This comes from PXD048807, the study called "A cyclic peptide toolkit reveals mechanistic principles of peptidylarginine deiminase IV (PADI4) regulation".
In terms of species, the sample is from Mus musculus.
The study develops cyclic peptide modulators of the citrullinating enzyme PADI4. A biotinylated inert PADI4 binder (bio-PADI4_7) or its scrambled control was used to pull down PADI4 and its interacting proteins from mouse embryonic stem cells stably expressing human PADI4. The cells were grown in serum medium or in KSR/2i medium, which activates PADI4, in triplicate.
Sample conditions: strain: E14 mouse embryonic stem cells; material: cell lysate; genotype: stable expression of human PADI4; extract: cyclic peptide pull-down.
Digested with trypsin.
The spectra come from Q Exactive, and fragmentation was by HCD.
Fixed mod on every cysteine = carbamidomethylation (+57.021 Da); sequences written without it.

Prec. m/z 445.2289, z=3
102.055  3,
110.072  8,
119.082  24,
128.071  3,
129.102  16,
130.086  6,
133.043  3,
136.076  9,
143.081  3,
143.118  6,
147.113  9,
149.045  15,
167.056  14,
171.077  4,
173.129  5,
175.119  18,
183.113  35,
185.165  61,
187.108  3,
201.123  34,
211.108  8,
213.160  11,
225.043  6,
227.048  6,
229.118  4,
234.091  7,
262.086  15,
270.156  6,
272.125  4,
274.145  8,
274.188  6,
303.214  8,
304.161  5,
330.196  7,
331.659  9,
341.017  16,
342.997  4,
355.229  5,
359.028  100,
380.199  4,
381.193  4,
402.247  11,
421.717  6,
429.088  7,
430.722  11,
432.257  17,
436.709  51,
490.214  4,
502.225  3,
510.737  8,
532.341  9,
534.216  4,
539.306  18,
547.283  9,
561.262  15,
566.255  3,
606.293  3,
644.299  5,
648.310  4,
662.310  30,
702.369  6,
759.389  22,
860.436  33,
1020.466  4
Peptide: LVTCTGYHQVR
Confidence in the match: very high
Lower-ranked matches: -
Modified residues: only the fixed ones | Elemental formula: C57H92N18O17S | Precursor error: +3.0 ppm | Bond coverage: 9 of 10 | Protein match: WD repeat-containing protein 74 (Wdr74, Q8VCG3) | Observed mass: 1332.665 Da | Order not fixed by the main ion series: L1-V2
Explained peaks:
mz,ion
110.072,imm H
133.043,imm C(cam)
136.076,imm Y
175.119,y(1)
185.165,a(2)
213.160,b(2)
270.156,y(4)^2+
274.188,y(2)
380.199,y(6)^2+
402.247,y(3)
421.717,y(7)-18^2+
430.722,y(7)^2+
502.225,y(8)-17^2+
510.737,y(8)^2+
539.306,y(4)
561.262,y(9)^2+
702.369,y(5)
759.389,y(6)
860.436,y(7)
1020.466,y(8)